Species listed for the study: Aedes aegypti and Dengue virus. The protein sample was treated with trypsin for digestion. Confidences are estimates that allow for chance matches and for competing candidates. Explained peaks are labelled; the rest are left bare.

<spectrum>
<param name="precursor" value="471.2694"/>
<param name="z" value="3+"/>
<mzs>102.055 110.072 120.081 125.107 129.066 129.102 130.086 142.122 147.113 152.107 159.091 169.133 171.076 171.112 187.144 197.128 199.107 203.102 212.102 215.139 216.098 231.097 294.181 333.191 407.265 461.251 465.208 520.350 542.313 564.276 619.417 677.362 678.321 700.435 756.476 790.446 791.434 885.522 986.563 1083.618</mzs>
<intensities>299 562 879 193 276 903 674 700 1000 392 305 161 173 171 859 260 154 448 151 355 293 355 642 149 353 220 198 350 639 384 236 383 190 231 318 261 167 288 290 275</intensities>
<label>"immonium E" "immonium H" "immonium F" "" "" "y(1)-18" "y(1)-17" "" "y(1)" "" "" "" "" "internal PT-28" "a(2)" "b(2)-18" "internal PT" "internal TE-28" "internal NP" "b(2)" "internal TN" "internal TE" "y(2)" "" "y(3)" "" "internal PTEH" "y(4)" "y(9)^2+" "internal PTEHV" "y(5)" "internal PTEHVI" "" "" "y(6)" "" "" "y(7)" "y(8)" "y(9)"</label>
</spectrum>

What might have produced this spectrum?
LTNPTEHVILFK
Conf.: very high, 99%

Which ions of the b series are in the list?
b2.

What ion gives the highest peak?
At m/z 147.113: y(1), corresponding to the last residue (K), charge 1+.